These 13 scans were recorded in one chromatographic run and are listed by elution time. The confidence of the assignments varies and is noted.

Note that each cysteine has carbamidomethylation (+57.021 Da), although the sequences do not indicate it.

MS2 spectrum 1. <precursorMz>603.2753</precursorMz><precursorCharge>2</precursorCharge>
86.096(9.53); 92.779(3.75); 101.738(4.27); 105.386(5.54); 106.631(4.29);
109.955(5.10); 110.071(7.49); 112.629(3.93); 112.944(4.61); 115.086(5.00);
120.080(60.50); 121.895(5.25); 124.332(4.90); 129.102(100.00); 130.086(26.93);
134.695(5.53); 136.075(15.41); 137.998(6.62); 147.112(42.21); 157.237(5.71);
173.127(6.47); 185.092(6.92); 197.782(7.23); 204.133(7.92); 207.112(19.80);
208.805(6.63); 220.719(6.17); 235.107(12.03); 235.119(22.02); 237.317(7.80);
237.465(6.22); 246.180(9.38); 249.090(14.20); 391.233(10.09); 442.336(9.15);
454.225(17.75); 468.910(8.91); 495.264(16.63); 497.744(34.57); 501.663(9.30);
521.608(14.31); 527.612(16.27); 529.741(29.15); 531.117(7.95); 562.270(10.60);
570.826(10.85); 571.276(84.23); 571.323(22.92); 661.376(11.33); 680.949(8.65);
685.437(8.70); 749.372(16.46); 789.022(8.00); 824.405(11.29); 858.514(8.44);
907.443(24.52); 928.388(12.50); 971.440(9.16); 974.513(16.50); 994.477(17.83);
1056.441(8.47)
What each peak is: y1+ 147.112; y3+ 391.233; y5+ 661.376; y6+ 824.405; y7+ 971.440; y8++ 529.741; b2+ 235.107; y1-H2O+ 129.102; y1-NH3+ 130.086; y7-CH4SO+ 907.443; y8-CH4SO+ 994.477; y8-CH4SO++ 497.744; a2+ 207.112; p-CH4SO++ 571.276; imm. F 120.080
Proposed peptide: FSM[Oxidation]M[Dioxidation]NRPFK (90%)
Calculated monoisotopic mass: 1204.5369 Da; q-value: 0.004; Observed mass: 1204.536 Da

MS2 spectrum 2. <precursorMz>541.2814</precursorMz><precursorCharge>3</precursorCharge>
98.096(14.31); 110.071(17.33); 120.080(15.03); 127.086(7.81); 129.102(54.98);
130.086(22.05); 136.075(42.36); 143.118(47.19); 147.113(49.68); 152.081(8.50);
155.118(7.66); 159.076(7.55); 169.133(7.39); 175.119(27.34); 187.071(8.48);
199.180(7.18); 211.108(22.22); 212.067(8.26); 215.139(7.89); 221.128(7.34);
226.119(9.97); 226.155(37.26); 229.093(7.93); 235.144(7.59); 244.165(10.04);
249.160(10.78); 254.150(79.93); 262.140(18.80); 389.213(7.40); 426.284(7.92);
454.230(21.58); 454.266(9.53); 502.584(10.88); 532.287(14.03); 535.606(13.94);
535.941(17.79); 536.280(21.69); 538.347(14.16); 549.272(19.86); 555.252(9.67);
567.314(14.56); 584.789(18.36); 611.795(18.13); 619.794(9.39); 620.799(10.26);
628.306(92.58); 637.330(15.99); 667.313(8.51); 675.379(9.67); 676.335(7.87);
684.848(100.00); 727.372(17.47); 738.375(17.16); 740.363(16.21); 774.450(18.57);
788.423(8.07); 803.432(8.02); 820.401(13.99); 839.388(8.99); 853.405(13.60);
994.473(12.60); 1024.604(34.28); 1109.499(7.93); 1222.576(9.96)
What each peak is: y1+ 147.113; y2+ 262.140; y6+ 788.423; y9++ 549.272; y10++ 584.789; y11++ 628.306; y12++ 684.848; b2+ 254.150; b4+ 454.266; y1-H2O+ 129.102; y1-NH3+ 130.086; y11-NH3++ 619.794; y12-NH3++ 676.335; y13-NH3++ 740.363; a1+ 98.096; a2+ 226.155; p-NH3+++ 535.606; internal SA 159.076; imm. H 110.071; p-NH3+++ M+1 535.941; p-NH3+++ M+2 536.280
Proposed peptide: [Delta:H(2)C(2)]-VQISAGHDREQLDK (85%)
Calculated monoisotopic mass: 1620.8220 Da; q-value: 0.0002; Source protein: 2-amino-3-ketobutyrate coenzyme A ligase (kbl, A0A2G9II59); Position in protein: 366-379; Observed mass: 1620.822 Da

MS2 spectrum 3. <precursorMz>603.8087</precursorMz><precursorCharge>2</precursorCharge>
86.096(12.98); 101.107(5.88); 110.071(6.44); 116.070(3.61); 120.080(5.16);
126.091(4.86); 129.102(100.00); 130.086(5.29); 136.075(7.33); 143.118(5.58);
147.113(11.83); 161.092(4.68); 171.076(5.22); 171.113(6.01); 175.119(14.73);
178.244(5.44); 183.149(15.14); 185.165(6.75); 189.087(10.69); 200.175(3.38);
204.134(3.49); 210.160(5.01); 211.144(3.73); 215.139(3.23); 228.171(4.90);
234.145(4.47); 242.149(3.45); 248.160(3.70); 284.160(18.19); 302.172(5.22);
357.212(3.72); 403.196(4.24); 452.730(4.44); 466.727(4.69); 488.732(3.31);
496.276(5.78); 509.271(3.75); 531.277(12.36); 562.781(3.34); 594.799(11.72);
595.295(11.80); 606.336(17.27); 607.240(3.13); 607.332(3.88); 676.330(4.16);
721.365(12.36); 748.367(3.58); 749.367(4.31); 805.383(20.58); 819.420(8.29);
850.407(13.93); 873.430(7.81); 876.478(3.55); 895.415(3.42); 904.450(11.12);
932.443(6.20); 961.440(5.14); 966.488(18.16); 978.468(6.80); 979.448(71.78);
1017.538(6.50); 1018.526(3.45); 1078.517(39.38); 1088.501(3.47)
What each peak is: y1+ 175.119; y5+ 606.336; y6+ 721.365; y7+ 850.407; y8+ 979.448; y9+ 1078.517; b2+ 228.171; b3+ 357.212; y8-H2O+ 961.440; b2-H2O+ 210.160; b2-NH3+ 211.144; a1+ 101.107; a2+ 200.175; p-H2O++ 594.799; p-NH3++ 595.295; imm. L/I 86.096; imm. F 120.080
Proposed peptide: KVEEN[Deamidated]NFGIR (98%)
Calculated monoisotopic mass: 1205.6041 Da; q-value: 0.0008; Source protein: Protein translocase subunit SecA (secA, A0A0T7APW0); Position in protein: 804-813; Observed mass: 1205.603 Da

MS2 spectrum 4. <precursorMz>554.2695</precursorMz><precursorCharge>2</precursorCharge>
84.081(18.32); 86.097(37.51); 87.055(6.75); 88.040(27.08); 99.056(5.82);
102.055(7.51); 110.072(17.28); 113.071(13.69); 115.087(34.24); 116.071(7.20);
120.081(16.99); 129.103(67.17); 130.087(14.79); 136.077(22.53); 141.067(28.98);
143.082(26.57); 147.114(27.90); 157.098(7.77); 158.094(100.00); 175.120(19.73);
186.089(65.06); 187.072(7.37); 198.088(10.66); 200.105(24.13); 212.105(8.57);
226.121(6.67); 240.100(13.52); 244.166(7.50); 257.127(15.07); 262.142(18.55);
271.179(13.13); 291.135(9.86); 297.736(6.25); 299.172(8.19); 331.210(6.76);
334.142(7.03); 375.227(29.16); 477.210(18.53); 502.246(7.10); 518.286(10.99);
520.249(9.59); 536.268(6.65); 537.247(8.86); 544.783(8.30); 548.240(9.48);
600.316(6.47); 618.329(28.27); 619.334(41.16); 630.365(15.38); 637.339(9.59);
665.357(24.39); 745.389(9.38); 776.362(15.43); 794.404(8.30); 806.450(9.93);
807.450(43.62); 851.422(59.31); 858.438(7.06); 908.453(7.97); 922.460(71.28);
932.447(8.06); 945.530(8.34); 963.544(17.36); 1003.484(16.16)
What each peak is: y1+ 147.114; y2+ 262.142; y3+ 375.227; y4+ 518.286; y5+ 665.357; y6+ 794.404; y7+ 851.422; y8+ 922.460; b2+ 186.089; b3+ 257.127; y1-H2O+ 129.103; y1-NH3+ 130.087; b3-NH3+ 240.100; a1+ 87.055; a2+ 158.094; internal AA-CO 115.087; internal AA 143.082; internal GE 187.072; internal AAG 200.105; internal FE[Methyl] 291.135; internal GEF 334.142; imm. K-NH3 84.081; imm. L/I 86.097; imm. D 88.040; imm. E 102.055; imm. F 120.081
Proposed peptide: NAAGEFE[Methyl]LDK (90%)
Calculated monoisotopic mass: 1106.5244 Da; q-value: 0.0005; Observed mass: 1106.524 Da

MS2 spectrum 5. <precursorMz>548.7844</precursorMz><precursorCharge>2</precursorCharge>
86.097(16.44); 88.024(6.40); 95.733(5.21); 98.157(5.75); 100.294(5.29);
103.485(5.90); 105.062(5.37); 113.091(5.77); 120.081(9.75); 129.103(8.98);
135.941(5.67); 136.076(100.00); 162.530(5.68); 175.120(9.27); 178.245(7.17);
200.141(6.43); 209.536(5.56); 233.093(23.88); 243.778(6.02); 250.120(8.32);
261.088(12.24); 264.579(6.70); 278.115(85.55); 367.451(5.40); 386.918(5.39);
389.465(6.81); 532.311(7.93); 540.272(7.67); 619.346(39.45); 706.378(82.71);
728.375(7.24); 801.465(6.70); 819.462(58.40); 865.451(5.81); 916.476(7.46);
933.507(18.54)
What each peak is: y1+ 175.120; y4+ 532.311; y5+ 619.346; y6+ 706.378; y7+ 819.462; y8+ 933.507; b2+ 278.115; y8-NH3+ 916.476; b2-NH3+ 261.088; a2+ 250.120; p-NH3++ 540.272; imm. L/I 86.097; imm. Y 136.076
Proposed peptide: YNLSSTIE[Methyl]R (85%)
Calculated monoisotopic mass: 1095.5560 Da; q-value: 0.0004; Observed mass: 1095.554 Da

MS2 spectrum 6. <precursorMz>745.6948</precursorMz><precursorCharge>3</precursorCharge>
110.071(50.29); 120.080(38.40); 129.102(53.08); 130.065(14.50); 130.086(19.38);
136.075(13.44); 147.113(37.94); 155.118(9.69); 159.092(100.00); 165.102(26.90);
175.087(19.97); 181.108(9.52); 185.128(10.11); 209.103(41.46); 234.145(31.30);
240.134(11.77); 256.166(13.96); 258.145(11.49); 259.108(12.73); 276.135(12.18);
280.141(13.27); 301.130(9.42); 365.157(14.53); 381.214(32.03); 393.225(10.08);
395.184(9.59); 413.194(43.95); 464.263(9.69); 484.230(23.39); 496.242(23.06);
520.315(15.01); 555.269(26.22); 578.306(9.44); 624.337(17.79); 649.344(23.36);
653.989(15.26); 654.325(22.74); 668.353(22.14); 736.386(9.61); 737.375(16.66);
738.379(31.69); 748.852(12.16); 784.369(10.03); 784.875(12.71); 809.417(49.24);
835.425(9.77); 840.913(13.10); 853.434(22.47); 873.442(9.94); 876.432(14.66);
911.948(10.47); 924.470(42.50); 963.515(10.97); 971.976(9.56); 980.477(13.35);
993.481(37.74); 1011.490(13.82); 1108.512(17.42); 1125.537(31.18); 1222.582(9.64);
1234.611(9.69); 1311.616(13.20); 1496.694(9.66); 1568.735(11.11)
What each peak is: y1+ 147.113; y2+ 234.145; y3+ 381.214; y4+ 496.242; y5+ 624.337; y6+ 738.379; y7+ 809.417; y8+ 1011.490; y9+ 1125.537; y10+ 1311.616; y13+ 1496.694; y13++ 748.852; y14++ 784.369; y15++ 840.913; y16++ 876.432; y17++ 911.948; y18++ 980.477; y18+++ 653.989; b2+ 276.135; b3+ 413.194; b4+ 484.230; b5+ 555.269; b6+ 668.353; b9+ 853.434; b10+ 924.470; y1-H2O+ 129.102; y1-NH3+ 130.086; y8-H2O+ 993.481; y9-NH3+ 1108.512; b2-NH3+ 259.108; b3-H2O+ 395.184; b9-H2O+ 835.425; internal HA-CO 181.108; internal AL 185.128; internal HA 209.103; internal AAL 256.166; internal HAA 280.141; internal WN 301.130; internal HAAL 393.225; imm. H 110.071; imm. F 120.080; imm. W 159.092; y18+++ M+1 654.325; y14++ M+1 784.875
Proposed peptide: FQHAALAGGAWNW[Oxidation]ANKDFSK (90%)
Calculated monoisotopic mass: 2234.0657 Da; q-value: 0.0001; Observed mass: 2234.063 Da

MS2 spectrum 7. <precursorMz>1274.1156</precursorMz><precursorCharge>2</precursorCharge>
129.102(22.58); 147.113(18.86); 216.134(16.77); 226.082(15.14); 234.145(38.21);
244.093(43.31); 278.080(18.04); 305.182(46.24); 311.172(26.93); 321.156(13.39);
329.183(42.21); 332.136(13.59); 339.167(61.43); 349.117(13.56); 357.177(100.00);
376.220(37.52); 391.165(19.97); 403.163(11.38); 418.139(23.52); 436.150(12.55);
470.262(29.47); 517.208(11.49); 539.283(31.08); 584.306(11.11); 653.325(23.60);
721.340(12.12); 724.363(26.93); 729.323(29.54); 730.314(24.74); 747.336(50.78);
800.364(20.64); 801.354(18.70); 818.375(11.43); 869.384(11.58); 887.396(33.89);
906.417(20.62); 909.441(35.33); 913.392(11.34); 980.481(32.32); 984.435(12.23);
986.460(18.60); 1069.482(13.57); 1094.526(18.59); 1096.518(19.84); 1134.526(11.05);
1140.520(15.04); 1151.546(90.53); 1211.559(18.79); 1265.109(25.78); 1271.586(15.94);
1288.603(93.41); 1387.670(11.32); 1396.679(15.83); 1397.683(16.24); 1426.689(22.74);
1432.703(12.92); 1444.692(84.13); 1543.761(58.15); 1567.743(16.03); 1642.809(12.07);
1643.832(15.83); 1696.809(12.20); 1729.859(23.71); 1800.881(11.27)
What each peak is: y1+ 147.113; y2+ 234.145; y3+ 305.182; y4+ 376.220; y5+ 539.283; y6+ 653.325; y7+ 724.363; y9+ 909.441; y10+ 980.481; y11+ 1094.526; y12+ 1151.546; y13+ 1288.603; y14+ 1387.670; y15+ 1444.692; y16+ 1543.761; y18+ 1729.859; b7+ 747.336; b8+ 818.375; b14+ 1396.679; b16+ 1567.743; y1-H2O+ 129.102; y2-H2O+ 216.134; y12-NH3+ 1134.526; y13-NH3+ 1271.586; y15-H2O+ 1426.689; b7-H2O+ 729.323; b7-NH3+ 730.314; b8-H2O+ 800.364; b9-H2O+ 887.396; b10-H2O+ 986.460; p-H2O++ 1265.109; b14+ M+1 1397.683
Proposed peptide: SGS[Formyl]IINM[Oxidation]ASVVGVHGNAGQANYAASK (35%) or S[Formyl]GSIINM[Oxidation]ASVVGVHGNAGQANYAASK (35%) or [Formyl]-SGSIINM[Oxidation]ASVVGVHGNAGQANYAASK (5%)
The peaks do not settle the modification site.
Observed mass: 2546.217 Da

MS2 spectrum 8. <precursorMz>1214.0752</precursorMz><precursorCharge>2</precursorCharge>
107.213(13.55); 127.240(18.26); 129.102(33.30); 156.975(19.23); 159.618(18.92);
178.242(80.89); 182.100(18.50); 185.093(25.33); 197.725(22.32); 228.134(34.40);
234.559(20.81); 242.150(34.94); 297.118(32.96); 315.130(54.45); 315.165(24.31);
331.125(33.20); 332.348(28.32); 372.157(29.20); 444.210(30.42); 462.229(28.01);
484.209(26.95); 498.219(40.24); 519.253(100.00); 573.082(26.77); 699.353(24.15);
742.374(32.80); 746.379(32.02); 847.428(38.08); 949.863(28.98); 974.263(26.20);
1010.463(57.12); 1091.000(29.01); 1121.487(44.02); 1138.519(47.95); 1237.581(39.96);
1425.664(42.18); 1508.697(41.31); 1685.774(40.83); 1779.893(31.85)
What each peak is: y4+ 462.229; y5+ 519.253; y7+ 746.379; y8+ 847.428; y9+ 1010.463; y10+ 1138.519; y11+ 1237.581; y13+ 1425.664; y15+ 1685.774; b3+ 315.165; b4+ 444.210; b7+ 742.374; y1-H2O+ 129.102; y10-NH3+ 1121.487; y14-CH4SO+ 1508.697; b5-NH3+ 498.219; internal VQ 228.134; internal QI 242.150; internal NEA-H2O 297.118; internal NEA 315.130; internal SNE 331.125
Proposed peptide: LSNEAVQIM[Oxidation]STVQM[Dioxidation]TNLGNNSK (90%)
Calculated monoisotopic mass: 2426.1417 Da; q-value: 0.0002; Source protein: Transcription elongation factor GreA (greA, A0A0S3UJR8); Position in protein: 78-99; Observed mass: 2426.136 Da

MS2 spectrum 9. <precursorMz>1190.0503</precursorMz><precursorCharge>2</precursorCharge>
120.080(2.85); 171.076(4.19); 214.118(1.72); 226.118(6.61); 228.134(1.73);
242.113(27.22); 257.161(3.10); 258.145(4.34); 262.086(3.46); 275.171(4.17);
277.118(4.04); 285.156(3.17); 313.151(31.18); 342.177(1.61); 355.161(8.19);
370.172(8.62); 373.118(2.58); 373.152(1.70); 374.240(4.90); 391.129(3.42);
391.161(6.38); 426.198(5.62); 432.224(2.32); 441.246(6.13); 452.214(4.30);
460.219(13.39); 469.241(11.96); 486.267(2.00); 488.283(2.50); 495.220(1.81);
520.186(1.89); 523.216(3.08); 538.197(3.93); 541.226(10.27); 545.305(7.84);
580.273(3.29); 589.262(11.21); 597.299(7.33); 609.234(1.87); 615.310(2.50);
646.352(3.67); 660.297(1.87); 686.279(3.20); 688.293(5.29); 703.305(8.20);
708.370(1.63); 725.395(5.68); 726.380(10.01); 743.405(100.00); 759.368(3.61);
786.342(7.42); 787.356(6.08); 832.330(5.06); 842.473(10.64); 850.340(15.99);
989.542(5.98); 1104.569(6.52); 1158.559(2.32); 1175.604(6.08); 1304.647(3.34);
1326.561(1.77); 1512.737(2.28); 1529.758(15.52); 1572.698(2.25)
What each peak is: y2+ 275.171; y3+ 374.240; y4+ 488.283; y5+ 545.305; y6+ 646.352; y7+ 743.405; y8+ 842.473; y9+ 989.542; y10+ 1104.569; y11+ 1175.604; y12+ 1304.647; y14+ 1529.758; b2+ 171.076; b3+ 242.113; b4+ 313.151; b5+ 460.219; b6+ 589.262; b7+ 703.305; b8+ 850.340; y2-H2O+ 257.161; y2-NH3+ 258.145; y7-H2O+ 725.395; y7-NH3+ 726.380; y14-NH3+ 1512.737; b7-NH3+ 686.279; b8-CH4SO+ 786.342; b8-H2O+ 832.330; b13-CH4SO+ 1326.561; b15-CH4SO+ 1572.698; a3+ 214.118; a4+ 285.156; a5+ 432.224; internal PQ 226.118; internal VQ 228.134; internal NM[Oxidation] 262.086; internal FE 277.118; internal NVQ 342.177; internal PQE 355.161; internal PTGN 370.172; internal ENM[Oxidation]-H2O 373.118; internal M[Oxidation]PQ 373.152; internal ENM[Oxidation] 391.129; internal FEN 391.161; internal PQEA 426.198; internal PTGNV 469.241; internal FENM[Oxidation] 538.197; internal PQEAD 541.226; internal PTGNVQ 597.299; internal PQEADF 688.293; imm. F 120.080
Proposed peptide: [Delta:H(2)C(2)]-SGAAFENM[Oxidation]PQEADFVPTGNVQK (90%)
Calculated monoisotopic mass: 2378.0849 Da; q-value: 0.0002; Observed mass: 2378.086 Da

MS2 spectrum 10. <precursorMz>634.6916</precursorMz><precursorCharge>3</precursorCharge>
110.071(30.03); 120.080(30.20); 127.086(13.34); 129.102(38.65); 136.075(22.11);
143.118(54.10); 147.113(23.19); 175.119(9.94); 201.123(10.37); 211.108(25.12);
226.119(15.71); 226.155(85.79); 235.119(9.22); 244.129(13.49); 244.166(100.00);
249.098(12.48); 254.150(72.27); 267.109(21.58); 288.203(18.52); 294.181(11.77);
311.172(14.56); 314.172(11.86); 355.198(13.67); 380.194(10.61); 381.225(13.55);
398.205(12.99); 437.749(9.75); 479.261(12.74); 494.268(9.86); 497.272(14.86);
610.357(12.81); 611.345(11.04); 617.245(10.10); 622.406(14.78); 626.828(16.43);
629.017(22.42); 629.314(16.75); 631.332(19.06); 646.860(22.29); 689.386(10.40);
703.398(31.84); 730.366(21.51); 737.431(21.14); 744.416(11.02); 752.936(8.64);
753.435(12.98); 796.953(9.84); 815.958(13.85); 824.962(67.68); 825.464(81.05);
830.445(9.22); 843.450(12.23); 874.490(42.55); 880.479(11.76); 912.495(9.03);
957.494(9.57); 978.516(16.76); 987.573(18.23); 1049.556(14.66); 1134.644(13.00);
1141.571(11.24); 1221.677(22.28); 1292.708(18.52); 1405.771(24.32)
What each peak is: y1+ 147.113; y2+ 244.166; y3+ 381.225; y5+ 622.406; y6+ 737.431; y7+ 874.490; y7++ 437.749; y8+ 987.573; y9+ 1134.644; y10+ 1221.677; y10++ 611.345; y11+ 1292.708; y11++ 646.860; y12++ 703.398; y13++ 752.936; y15++ 824.962; b2+ 254.150; b3+ 311.172; b4+ 398.205; b5+ 497.272; b6+ 610.357; y1-H2O+ 129.102; y13-NH3++ 744.416; y15-H2O++ 815.958; y16-NH3++ 880.479; b4-H2O+ 380.194; b5-H2O+ 479.261; a2+ 226.155; p-NH3+++ 629.017; internal HP 235.119; internal DK 244.129; imm. H 110.071; imm. F 120.080; y13++ M+1 753.435; y15++ M+1 825.464
Proposed peptide: [Delta:H(2)C(2)]-VQGSVLASFIHDKLHPK (90%)
Calculated monoisotopic mass: 1901.0523 Da; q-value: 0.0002; Observed mass: 1901.053 Da

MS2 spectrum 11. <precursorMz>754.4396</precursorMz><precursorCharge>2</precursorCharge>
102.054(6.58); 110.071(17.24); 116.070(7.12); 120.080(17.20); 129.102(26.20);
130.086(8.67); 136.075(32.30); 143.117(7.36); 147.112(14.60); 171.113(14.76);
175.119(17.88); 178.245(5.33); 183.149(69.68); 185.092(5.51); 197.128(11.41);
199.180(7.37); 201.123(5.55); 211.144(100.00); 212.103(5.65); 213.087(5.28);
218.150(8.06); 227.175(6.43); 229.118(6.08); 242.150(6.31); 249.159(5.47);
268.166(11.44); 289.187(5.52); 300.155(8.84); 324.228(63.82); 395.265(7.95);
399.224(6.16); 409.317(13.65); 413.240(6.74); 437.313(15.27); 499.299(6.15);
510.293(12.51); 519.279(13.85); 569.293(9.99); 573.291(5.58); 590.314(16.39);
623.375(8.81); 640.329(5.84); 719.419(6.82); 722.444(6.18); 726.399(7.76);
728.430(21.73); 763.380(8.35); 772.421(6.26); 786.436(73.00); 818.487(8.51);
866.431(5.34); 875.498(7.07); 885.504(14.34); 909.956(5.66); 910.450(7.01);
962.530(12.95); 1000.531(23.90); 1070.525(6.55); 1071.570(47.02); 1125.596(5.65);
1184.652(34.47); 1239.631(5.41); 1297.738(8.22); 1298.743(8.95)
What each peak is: y1+ 147.112; y2+ 218.150; y3+ 289.187; y5+ 519.279; y6+ 590.314; y8+ 786.436; y9+ 885.504; y10+ 1000.531; y11+ 1071.570; y12+ 1184.652; y13+ 1297.738; b2+ 211.144; b3+ 324.228; b4+ 437.313; b6+ 623.375; b7+ 722.444; y1-H2O+ 129.102; y1-NH3+ 130.086; y2-NH3+ 201.123; y6-NH3+ 573.291; a2+ 183.149; a4+ 409.317; internal VA-CO 143.117; internal VA 171.113; internal VP 197.128; internal II-CO 199.180; internal II 227.175; internal PVA 268.166; internal IAD 300.155; internal PIIA 395.265; internal IADV 399.224; internal IIAD 413.240; internal PIIAD 510.293; internal PVASE[Methyl]A 569.293; y13+ M+1 1298.743
Proposed peptide: LPIIADVPVASE[Methyl]AAK (90%)
Calculated monoisotopic mass: 1506.8657 Da; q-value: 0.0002; Observed mass: 1506.865 Da

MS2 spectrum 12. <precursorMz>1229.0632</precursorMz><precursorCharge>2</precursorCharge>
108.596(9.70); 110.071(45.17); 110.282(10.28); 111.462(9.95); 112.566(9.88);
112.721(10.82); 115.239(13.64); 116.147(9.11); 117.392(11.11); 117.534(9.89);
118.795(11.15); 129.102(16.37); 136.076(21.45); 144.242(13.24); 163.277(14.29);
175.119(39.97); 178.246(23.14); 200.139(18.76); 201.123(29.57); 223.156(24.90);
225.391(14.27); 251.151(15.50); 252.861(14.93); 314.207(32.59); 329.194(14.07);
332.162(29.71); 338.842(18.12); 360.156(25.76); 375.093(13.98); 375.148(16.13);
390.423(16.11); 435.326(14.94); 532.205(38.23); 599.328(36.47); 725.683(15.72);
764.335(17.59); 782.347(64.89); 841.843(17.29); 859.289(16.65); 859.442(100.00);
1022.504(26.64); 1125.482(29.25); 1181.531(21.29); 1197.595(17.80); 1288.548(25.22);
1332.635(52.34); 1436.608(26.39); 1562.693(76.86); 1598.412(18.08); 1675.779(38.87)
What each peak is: y1+ 175.119; y6+ 599.328; y8+ 859.442; y9+ 1022.504; y11+ 1332.635; y13+ 1562.693; y14+ 1675.779; b3+ 360.156; b5+ 532.205; b7+ 782.347; b10+ 1125.482; b11+ 1288.548; b7-H2O+ 764.335; a3+ 332.162; internal LH-CO 223.156; internal LH 251.151; imm. H 110.071; imm. Y 136.076
Proposed peptide: YD[Dehydrated]VDGLHIDDYFYPYPAAGQR (75%) or YDVD[Dehydrated]GLHIDDYFYPYPAAGQR (10%)
The peaks do not settle the modification site.
Observed mass: 2456.112 Da

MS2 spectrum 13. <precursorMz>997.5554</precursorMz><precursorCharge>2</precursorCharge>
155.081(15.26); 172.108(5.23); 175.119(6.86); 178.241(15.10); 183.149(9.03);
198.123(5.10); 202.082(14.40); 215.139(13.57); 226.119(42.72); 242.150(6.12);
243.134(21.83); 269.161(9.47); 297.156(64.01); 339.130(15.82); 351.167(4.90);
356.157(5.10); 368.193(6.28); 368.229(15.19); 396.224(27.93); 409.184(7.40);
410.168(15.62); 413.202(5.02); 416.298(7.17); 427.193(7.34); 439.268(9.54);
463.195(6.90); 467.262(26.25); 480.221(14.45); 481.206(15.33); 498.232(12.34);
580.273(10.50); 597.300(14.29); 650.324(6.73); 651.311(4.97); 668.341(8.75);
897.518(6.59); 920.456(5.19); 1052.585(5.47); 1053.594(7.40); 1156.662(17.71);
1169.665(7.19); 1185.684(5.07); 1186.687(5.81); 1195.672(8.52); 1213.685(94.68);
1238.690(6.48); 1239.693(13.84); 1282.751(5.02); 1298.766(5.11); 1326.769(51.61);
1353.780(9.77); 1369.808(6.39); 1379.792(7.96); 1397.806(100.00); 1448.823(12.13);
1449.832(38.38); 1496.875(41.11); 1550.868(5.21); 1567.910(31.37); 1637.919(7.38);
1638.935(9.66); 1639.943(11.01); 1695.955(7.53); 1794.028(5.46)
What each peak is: y1+ 175.119; y10+ 1156.662; y11+ 1213.685; y12+ 1326.769; y13+ 1397.806; y14+ 1496.875; y15+ 1567.910; y16+ 1638.935; y17+ 1695.955; b2+ 202.082; b4+ 356.157; b5+ 427.193; b6+ 498.232; b7+ 597.300; b8+ 668.341; y11-H2O+ 1195.672; y13-H2O+ 1379.792; b4-NH3+ 339.130; b5-H2O+ 409.184; b5-NH3+ 410.168; b6-H2O+ 480.221; b6-NH3+ 481.206; b7-NH3+ 580.273; b8-H2O+ 650.324; b8-NH3+ 651.311; internal PG 155.081; internal PGA 226.119; internal AAV 242.150; internal PGAA 297.156; internal PGAAV 396.224; internal PGAAVA 467.262; y16+ M+1 1639.943
Proposed peptide: SNPGAAVAIGKWFT[Dehydrated]PGLGLR (75%)
Observed mass: 1993.096 Da

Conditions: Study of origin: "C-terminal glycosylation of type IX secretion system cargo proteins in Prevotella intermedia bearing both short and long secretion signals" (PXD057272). organism=Prevotella intermedia ATCC 25611 = DSM 20706. Experimental condition: strain: ATCC 25611; medium: brain-heart infusion and tryptic soy broth with hemin, vitamin K and cysteine; time: 24 h growth. Proteins were proteolysed with trypsin. Instrument: Orbitrap Fusion Lumos.